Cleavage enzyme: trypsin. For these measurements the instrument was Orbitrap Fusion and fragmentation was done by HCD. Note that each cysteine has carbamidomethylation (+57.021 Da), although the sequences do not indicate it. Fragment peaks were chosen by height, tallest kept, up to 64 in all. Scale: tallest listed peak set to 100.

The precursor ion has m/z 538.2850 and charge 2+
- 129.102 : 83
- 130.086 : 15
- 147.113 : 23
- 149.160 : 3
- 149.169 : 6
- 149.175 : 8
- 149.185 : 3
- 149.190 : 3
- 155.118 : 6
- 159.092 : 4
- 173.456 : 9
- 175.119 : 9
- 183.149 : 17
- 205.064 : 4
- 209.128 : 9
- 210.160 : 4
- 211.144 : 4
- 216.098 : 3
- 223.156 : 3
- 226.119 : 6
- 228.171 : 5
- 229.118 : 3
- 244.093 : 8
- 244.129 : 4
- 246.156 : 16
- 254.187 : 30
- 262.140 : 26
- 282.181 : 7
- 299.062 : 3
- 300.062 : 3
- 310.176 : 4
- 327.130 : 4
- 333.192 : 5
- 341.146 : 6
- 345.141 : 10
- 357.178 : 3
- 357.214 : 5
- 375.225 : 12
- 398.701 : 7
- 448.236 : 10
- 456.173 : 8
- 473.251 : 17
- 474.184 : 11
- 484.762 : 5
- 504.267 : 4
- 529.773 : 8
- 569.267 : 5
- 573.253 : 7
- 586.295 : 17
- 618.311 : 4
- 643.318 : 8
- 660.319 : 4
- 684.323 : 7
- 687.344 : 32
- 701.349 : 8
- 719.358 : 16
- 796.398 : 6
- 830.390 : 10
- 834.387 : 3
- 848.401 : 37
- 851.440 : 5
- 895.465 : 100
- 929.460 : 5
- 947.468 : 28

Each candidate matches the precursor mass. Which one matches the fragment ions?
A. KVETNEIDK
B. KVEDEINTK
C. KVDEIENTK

It is A, KVETNEIDK. How many b and y ions does each candidate match? 12 for A, 7 for B and 5 for C.

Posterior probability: 0.99
Peak assignments:
ion	m/z
y1-H2O	129.102
y7	848.401
y8	947.468
y2	262.140
y1	147.113
y6	719.358
y1-NH3	130.086
y3	375.225
internal ETNE	474.184
internal ETN	345.141
y7-H2O	830.390
b6	701.349
parent-NH3^2	529.773
b6-NH3	684.323
b8	929.460
b3	357.214
b2	228.171
y5	618.311
b2-H2O	210.160
b2-NH3	211.144
y2-H2O	244.129
y4	504.267
internal ETN-H2O	327.130
internal NEI	357.178